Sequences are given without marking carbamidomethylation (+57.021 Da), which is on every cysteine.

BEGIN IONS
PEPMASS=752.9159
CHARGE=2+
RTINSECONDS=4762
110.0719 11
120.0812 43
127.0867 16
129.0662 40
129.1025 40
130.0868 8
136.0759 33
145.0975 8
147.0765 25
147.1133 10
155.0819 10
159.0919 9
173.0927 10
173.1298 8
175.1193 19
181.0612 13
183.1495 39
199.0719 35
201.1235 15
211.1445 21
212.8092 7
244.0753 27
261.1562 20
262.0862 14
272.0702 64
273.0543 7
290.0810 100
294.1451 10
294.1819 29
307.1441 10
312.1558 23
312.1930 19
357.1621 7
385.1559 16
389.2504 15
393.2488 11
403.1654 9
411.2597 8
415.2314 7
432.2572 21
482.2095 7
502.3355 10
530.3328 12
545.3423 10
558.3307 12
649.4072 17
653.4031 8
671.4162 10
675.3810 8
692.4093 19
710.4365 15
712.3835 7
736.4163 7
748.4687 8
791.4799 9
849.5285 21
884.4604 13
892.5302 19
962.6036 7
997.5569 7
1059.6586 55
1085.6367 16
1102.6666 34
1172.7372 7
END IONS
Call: ECLPLTVFLK[+43.0058]NK, probability 90%
Mods: carbamylation on K10 | Bond coverage: 9 of 11
Identified fragments:
* 147.1133 = y1
* 261.1562 = y2
* 432.2572 = y3
* 545.3423 = y4
* 692.4093 = y5
* 791.4799 = y6
* 892.5302 = y7
* 1102.6666 = y9
* 290.0810 = b2
* 403.1654 = b3
* 129.1025 = y1-H2O
* 130.0868 = y1-NH3
* 415.2314 = y3-NH3
* 675.3810 = y5-NH3
* 1085.6367 = y9-NH3
* 272.0702 = b2-H2O
* 385.1559 = b3-H2O
* 482.2095 = b4-H2O
* 262.0862 = a2
* 294.1819 = int(PLT-H2O)
* 312.1930 = int(PLT)
* 411.2597 = int(PLTV)
* 558.3307 = int(PLTVF)
* 671.4162 = int(PLTVFL)
* 120.0812 = imm(F)

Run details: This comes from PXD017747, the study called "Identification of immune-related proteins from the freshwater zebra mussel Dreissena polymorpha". The specimen is from Dreissena polymorpha. For digestion, trypsin was used. Measured on Q Exactive HF.